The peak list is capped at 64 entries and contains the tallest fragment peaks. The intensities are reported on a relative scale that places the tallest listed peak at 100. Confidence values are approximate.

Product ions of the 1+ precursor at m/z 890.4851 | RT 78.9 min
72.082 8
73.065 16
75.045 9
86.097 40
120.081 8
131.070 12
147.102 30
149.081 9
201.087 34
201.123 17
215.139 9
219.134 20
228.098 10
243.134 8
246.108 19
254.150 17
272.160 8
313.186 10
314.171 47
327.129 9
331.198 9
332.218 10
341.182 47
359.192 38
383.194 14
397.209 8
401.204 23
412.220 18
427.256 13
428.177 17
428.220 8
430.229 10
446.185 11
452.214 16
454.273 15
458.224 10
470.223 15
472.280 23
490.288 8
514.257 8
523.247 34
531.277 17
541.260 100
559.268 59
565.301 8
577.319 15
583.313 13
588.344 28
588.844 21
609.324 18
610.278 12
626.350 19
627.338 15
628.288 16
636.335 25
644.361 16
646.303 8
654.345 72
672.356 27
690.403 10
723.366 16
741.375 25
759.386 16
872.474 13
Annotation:
219.134 → y_2
332.218 → y_3
490.288 → y_5
577.319 → y_6
690.403 → y_7
201.087 → b_2
314.171 → b_3
401.204 → b_4
458.224 → b_5
559.268 → b_6
672.356 → b_7
759.386 → b_8
201.123 → y_2-H2O
472.280 → y_5-H2O
383.194 → b_4-H2O
541.260 → b_6-H2O
654.345 → b_7-H2O
741.375 → b_8-H2O
430.229 → a_5
531.277 → a_6
644.361 → a_7
872.474 → parent-H2O
215.139 → internal TL
228.098 → internal SGT-H2O
243.134 → internal EL
246.108 → internal SGT
254.150 → internal GTL-H2O
272.160 → internal GTL
359.192 → internal LSGT
86.097 → imm. L/I
Peptide call: AELSGTLSL
Match confidence: almost certain, 99%
Mass error: +2.4 ppm; Matched intensity: 58%; From protein: E3 ubiquitin-protein transferase RMND5A (RMND5A, Q9H871); Residues: 51-59; Species: Homo sapiens; Observed mass: 889.478 Da; Order not fixed by the main ion series: A1-E2

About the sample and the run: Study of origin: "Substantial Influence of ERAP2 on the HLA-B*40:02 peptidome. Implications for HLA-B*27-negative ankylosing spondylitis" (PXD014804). The sample was obtained from Homo sapiens. Conditions of this sample: strain: HMy2.C1R transfected with HLA-B*40:02; material: B lymphoblastoid cells; extract: HLA class I-bound peptides (W6/32 immunoaffinity, acid elution). Data were acquired on peptides that had not been treated with a protease. Acquired on Q Exactive with HCD.